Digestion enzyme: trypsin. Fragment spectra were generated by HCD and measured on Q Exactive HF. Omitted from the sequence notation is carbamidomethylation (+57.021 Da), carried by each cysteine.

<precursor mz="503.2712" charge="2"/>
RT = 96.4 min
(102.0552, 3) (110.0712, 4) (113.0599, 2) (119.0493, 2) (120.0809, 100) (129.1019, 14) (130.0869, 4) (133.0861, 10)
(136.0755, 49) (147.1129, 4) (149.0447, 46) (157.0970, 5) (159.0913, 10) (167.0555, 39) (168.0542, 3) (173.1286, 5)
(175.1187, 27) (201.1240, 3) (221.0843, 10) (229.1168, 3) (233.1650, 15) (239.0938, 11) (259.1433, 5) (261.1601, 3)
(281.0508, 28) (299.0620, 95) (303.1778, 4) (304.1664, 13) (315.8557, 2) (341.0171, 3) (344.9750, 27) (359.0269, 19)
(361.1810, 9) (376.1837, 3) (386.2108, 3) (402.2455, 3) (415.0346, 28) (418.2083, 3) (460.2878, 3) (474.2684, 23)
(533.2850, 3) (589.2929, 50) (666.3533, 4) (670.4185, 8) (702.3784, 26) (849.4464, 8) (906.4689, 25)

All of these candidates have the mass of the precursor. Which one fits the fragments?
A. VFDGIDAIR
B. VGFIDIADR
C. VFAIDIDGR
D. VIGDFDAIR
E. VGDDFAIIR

Pick B, VGFIDIADR. Number of matched b and y ions: 3 for A, 9 for B, 2 for C, 3 for D and 4 for E.

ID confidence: 99%
Identified fragments: 120.08 [imm(F)] | 129.10 [a2] | 157.10 [b2] | 175.12 [y1] | 304.17 [b3] | 361.18 [y3] | 376.18 [FID internal] | 474.27 [y4] | 589.29 [y5] | 702.38 [y6] | 849.45 [y7] | 906.47 [y8]